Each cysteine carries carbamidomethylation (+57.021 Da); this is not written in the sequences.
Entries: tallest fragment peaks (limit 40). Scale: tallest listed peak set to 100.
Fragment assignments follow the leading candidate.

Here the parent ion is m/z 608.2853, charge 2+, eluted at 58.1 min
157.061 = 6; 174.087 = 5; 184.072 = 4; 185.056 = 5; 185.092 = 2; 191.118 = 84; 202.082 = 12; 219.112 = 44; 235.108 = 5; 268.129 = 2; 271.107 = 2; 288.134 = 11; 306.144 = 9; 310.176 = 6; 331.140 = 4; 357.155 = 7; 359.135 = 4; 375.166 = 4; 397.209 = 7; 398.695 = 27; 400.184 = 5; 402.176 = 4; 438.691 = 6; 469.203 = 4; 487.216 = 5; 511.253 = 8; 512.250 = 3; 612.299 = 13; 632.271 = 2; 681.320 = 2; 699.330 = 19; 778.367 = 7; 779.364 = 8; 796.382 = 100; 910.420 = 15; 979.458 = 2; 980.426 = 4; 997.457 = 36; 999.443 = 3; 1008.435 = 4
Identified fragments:
  310.176 y2 +YK
  397.209 y3 +S
  511.253 y4 +N
  612.299 y5 +T
  699.330 y6 +S
  796.382 y7 +P
  398.695 y7^2
  910.420 y8 +N
  997.457 y9 +S
  219.112 b2 +AF
  306.144 b3 +S
  681.320 y6-H2O
  778.367 y7-H2O
  779.364 y7-NH3
  980.426 y9-NH3
  288.134 b3-H2O
  402.176 b4-H2O
  191.118 a2
  174.087 int SN-CO
  184.072 int SN-H2O
  185.092 int PS
  202.082 int SN
  235.108 int FS
  400.184 int NPST
  487.216 int PSTNS
Rank 1: AFSNPSTNSYK
Est. probability: 0.99
Other candidates: none
Modifications: none | Monoisotopic mass: 1214.5568 Da | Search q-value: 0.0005 | Measured neutral mass: 1214.556 Da | Cleavage: one end was not made by the enzyme | Stretches of unproven order: A1-F2, Y10-K11

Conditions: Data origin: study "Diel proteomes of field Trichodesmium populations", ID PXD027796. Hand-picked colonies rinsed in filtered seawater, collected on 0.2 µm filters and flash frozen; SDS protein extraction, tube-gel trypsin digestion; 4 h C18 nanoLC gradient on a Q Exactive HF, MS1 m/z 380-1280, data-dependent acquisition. Sample details: organism: Trichodesmium; material: colonies of mixed morphology; setting: open ocean surface, subtropical Atlantic; extract: SDS protein extract, tryptic digest. Protein cleavage by trypsin. Instrument used: Q Exactive HF.